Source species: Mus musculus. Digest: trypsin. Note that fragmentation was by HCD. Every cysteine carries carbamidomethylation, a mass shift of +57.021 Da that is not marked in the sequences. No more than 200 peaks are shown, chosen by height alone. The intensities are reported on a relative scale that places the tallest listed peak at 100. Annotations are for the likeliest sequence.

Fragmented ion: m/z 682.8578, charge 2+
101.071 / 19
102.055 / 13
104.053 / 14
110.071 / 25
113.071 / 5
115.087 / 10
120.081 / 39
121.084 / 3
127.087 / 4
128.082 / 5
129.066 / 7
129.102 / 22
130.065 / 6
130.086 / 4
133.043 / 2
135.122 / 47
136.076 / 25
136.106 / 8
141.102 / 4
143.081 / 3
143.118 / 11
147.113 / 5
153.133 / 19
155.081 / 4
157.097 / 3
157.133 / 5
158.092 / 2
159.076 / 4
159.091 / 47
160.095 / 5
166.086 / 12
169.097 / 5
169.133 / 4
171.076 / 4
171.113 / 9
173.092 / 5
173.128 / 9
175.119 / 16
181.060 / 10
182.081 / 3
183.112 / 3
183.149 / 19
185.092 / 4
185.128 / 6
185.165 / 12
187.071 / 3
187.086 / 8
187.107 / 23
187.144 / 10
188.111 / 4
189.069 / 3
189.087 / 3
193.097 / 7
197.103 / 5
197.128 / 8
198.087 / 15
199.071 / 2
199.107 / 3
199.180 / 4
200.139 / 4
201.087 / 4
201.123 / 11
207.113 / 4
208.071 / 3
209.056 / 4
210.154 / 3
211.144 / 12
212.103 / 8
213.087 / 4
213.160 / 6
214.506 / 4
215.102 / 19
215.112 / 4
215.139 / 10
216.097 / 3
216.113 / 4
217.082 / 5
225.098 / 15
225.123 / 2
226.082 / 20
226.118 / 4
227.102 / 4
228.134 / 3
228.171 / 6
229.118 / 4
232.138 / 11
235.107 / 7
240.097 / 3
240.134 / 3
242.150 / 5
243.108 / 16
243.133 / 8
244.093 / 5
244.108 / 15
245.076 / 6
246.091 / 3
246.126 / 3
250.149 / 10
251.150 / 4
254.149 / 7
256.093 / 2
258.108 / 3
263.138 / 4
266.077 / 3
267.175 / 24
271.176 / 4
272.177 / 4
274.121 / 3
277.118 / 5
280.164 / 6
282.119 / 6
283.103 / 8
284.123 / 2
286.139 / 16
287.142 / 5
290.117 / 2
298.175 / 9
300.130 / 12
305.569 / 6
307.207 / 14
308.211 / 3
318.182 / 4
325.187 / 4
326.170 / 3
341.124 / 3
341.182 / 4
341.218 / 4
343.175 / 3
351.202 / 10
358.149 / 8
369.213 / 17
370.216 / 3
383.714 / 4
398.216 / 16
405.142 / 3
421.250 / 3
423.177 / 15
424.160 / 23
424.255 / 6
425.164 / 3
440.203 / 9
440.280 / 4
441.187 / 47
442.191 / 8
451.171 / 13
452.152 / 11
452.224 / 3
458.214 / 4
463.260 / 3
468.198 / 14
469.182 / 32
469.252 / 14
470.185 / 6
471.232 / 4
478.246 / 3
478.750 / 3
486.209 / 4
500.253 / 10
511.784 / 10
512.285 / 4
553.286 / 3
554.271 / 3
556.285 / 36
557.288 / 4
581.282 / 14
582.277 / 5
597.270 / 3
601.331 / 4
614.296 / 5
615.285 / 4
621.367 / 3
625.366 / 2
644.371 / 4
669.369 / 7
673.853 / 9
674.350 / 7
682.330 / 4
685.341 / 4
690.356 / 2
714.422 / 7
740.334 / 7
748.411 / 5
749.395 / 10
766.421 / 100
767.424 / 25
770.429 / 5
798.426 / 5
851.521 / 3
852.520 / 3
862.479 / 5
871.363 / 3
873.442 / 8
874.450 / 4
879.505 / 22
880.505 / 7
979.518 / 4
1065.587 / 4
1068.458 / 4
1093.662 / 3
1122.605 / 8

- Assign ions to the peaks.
  153.133 [y1 +K[Label:13C(6)]], 267.175 [y2 +N], 398.216 [y3 +M], 469.252 [y4 +A], 556.285 [y5 +S], 669.369 [y6 +I], 766.421 [y7 +P], 383.714 [y7^2], 879.505 [y8 +L], 1065.587 [y9 +W], 1122.605 [y10 +G], 243.108 [b2 +QN], 300.130 [b3 +G], 486.209 [b4 +W], 135.122 [y1-H2O], 136.106 [y1-NH3], 250.149 [y2-NH3], 452.224 [y4-NH3], 748.411 [y7-H2O], 749.395 [y7-NH3], 862.479 [y8-NH3], 225.098 [b2-H2O], 226.082 [b2-NH3], 282.119 [b3-H2O], 283.103 [b3-NH3], 468.198 [b4-H2O], 469.182 [b4-NH3], 581.282 [b5-H2O], 101.071 [a1], 215.112 [a2], 458.214 [a4], 673.853 [parent-H2O^2], 280.164 [PIS-H2O internal], 290.117 [SAM internal], 298.175 [PIS internal], 358.149 [NGW internal], 369.213 [PISA internal], 471.232 [NGWL internal], 500.253 [PISAM internal], 614.296 [PISAMN internal], 104.053 [imm M], 159.091 [imm W], 160.095 [imm W iso1], 370.216 [PISA internal iso1], 470.185 [b4-NH3 iso1], 557.288 [y5 iso1], 674.350 [parent-H2O^2 iso1], 767.424 [y7 iso1], 880.505 [y8 iso1]

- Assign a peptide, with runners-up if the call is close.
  {"QNGWLPISAMNK[Label:13C(6)]": 0.99}

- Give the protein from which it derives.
  NADH dehydrogenase [ubiquinone] flavoprotein 2, mitochondrial (Ndufv2, Q9D6J6), residues 88 to 99.

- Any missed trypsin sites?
  There are none.